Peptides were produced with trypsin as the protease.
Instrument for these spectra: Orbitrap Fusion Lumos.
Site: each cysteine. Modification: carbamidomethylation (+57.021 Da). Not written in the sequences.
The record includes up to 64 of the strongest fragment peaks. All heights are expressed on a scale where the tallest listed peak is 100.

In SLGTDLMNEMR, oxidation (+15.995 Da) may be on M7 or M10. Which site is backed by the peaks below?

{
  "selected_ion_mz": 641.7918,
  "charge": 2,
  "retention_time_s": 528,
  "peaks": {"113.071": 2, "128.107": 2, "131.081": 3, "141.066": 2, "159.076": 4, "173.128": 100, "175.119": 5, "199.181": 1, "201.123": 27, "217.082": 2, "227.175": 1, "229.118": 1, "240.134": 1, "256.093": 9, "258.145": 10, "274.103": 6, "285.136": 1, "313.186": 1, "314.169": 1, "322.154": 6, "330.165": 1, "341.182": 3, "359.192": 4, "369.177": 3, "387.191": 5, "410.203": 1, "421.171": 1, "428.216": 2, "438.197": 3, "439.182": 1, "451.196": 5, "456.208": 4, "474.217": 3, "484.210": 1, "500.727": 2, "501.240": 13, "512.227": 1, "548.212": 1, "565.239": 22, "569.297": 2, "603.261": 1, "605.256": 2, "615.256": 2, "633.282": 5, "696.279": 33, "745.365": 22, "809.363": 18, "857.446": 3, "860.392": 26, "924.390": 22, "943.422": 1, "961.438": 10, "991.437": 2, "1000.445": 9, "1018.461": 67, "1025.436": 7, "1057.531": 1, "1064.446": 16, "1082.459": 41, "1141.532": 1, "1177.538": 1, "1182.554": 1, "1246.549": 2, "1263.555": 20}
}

When tested against y2 at 322.154, y3 at 451.196 and y4 at 565.239, the placement at M10 holds and the placement at M7 does not. SLGTDLMNEM(ox)R, modified at M10.

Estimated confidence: 99%
Peaks accounted for:
ion	m/z
int. GT-CO	131.081
int. GT-H2O	141.066
int. GT	159.076
a2	173.128
y1	175.119
b2	201.123
int. TD	217.082
int. DL	229.118
b3-H2O	240.134
int. GTD-H2O	256.093
b3	258.145
int. GTD	274.103
y2	322.154
int. TDL	330.165
b4-H2O	341.182
b4	359.192
y3	451.196
b5-H2O	456.208
b5	474.217
y4-CH4SO	501.240
y4-NH3	548.212
y4	565.239
b6-H2O	569.297
p-NH3++	633.282
y5	696.279
y6-CH4SO	745.365
y6	809.363
y7-CH4SO	860.392
y7	924.390
b9-H2O	943.422
y8-CH4SO	961.438
y9-CH4SO	1018.461
y8	1025.436
y9-H2O	1064.446
y9	1082.459
y10-H2O	1177.538